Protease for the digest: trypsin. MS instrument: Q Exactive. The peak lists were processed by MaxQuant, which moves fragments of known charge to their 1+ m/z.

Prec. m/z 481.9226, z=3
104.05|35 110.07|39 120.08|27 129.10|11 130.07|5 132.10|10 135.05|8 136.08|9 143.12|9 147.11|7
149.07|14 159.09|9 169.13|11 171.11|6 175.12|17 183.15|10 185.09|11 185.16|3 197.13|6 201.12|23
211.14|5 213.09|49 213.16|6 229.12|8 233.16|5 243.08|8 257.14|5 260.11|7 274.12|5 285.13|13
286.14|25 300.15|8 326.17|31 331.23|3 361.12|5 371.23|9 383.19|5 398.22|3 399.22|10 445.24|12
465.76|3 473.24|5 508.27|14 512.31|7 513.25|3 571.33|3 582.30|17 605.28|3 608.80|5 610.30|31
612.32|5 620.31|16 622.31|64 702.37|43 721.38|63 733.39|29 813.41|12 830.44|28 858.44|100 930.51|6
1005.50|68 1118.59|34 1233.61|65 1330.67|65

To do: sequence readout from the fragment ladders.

The 3+ precursor at m/z 481.9226 corresponds to a neutral mass of 1442.746 Da.

y series (read from the C-terminus; start 19.018, water plus a proton):
y1 175.12: +156.10 = R
y3 508.27: +333.15 = perhaps F + W (order unknown)
y4 622.31: +114.04 = N
y5 721.38: +99.07 = V
y6 858.44: +137.06 = H
y7 1005.50: +147.06 = F
y8 1118.59: +113.09 = L/I
y9 1233.61: +115.02 = D
y10 1330.67: +97.06 = P
From the last y ion to the intact peptide (MH+): 113.08 = L/I

b series | from N-terminus | start H+ (1.007):
b2 211.14: +210.13 = perhaps L/I + P (order unknown)
b3 326.17: +115.03 = D

Result: LPDLFHVN{333.15}R, incomplete where a mass is shown. Read L as L or I.

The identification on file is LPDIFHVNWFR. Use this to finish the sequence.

333.15: WF, 333.148 by calculation
Peptide mass: 1442.746 Da (calculated).

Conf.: 0.99
Marked peaks:
  110.07 H immonium
  120.08 F immonium
  159.09 W immonium
  175.12 y(1)
  183.15 a(2)
  185.09 PD-CO internal
  201.12 DI-CO internal
  211.14 b(2)
  213.09 PD internal
  229.12 DI internal
  257.14 FH-CO internal
  285.13 FH internal
  326.17 b(3)
  398.22 IFH internal
  473.24 PDIF internal
  508.27 y(3)
  513.25 DIFH internal
  605.28 y(4)-NH3
  608.80 y(9)-NH3^2
  610.30 PDIFH internal
  622.31 y(4)
  721.38 y(5)
  858.44 y(6)
  1005.50 y(7)
  1118.59 y(8)
  1233.61 y(9)
  1330.67 y(10)